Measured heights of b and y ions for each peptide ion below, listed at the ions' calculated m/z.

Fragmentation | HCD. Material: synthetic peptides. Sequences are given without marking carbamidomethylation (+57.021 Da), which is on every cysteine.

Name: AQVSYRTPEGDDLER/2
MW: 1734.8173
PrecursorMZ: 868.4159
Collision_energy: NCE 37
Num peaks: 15
175.119 849 y1
200.103 949 b2
299.171 200 b3
386.203 100 b4
417.246 999 y3
532.273 749 y4
704.321 300 y6
705.368 200 b6
806.416 100 b7
930.416 549 y8
1031.464 300 y9
1032.511 300 b9
1204.559 450 b11
1319.586 549 b12
1561.713 100 b14

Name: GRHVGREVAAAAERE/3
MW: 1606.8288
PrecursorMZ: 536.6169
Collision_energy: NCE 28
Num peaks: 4
304.162 333 y2
332.194 333 b6++
652.845 666 b13++
697.860 999 y13++

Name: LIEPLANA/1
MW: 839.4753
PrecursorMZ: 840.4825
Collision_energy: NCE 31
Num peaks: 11
204.098 50 y2
227.175 220 b2
275.135 140 y3
356.218 120 b3
388.219 40 y4
453.271 110 b4
485.272 999 y5
566.355 70 b5
614.314 70 y6
637.392 110 b6
751.435 30 b7

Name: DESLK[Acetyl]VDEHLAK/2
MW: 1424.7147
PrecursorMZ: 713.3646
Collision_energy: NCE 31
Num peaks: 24
147.113 150 y1
218.150 240 y2
245.077 539 b2
331.234 140 y3
332.109 500 b3
445.193 80 b4
468.293 210 y4
491.272 270 y8++
547.814 180 y9++
591.330 290 y10++
597.336 220 y5
615.298 100 b5
655.851 30 y11++
712.362 629 y6
714.367 30 b6
811.431 999 y7
829.394 10 b7
958.436 20 b8
981.536 939 y8
1094.620 180 y9
1095.495 60 b9
1181.652 210 y10
1208.579 60 b10
1279.616 40 b11

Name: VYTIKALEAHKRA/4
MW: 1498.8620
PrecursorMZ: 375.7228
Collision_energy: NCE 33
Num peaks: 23
246.156 100 y2
256.159 250 y4++
263.139 50 b2
291.677 220 y5++
341.873 40 y9+++
356.198 70 y6++
364.187 20 b3
374.251 330 y3
379.568 40 y10+++
412.741 260 y7++
413.251 220 y11+++
448.259 400 y8++
467.605 140 y12+++
495.287 40 b9++
511.310 320 y4
512.307 999 y9++
568.849 200 y10++
582.347 360 y5
619.372 140 y11++
711.390 330 y6
824.474 300 y7
895.511 420 y8
1023.606 80 y9

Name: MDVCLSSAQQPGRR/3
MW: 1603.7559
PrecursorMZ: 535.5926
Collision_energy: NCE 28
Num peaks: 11
175.119 20 y1
247.075 330 b2
346.143 80 b3
406.728 20 y7++
450.244 60 y8++
493.760 390 y9++
506.174 30 b4
550.302 529 y10++
630.317 999 y11++
679.852 659 y12++
737.365 639 y13++

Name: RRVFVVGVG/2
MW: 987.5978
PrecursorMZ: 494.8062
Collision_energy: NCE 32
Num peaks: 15
175.108 250 y2
232.129 120 y3
280.177 110 b4++
313.210 40 b2
329.711 270 b5++
331.198 70 y4
379.245 360 b6++
407.756 999 b7++
416.756 40 y8++
457.290 659 b8++
559.346 30 b4
658.415 170 b5
757.483 90 b6
814.505 350 b7
832.504 40 y8

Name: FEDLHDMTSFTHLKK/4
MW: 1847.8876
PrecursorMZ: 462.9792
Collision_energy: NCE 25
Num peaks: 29
147.113 172 y1
263.179 61 y4++
275.208 50 y2
277.118 202 b2
313.703 50 y5++
321.648 71 b5++
379.161 71 b6++
387.237 30 y6++
388.292 71 y3
392.145 91 b3
430.753 61 y7++
448.896 182 y11+++
481.277 81 y8++
486.590 262 y12+++
487.875 10 b12+++
524.933 999 y13+++
525.351 111 y4
546.797 91 y9++
567.947 858 y14+++
604.311 242 y10++
612.255 20 b10++
626.398 101 y5
672.840 172 y11++
729.382 40 y12++
757.315 20 b6
773.467 40 y6
860.499 40 y7
961.547 20 y8
1076.435 20 b9

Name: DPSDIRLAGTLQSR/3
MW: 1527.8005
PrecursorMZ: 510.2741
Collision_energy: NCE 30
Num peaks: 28
175.119 70 y1
195.608 10 y3++
213.087 120 b2
252.150 20 y4++
262.151 50 y2
300.119 50 b3
302.674 10 y5++
342.669 30 b6++
390.210 160 y3
399.211 30 b7++
415.146 20 b4
434.730 10 b8++
463.241 10 b9++
501.296 100 y9++
503.294 90 y4
513.764 10 b10++
557.838 859 y10++
604.341 30 y5
615.352 340 y11++
634.336 20 b12++
658.868 999 y12++
661.363 160 y6
677.852 20 b13++
684.331 10 b6
707.394 110 y13++
732.400 50 y7
797.415 10 b7
845.484 40 y8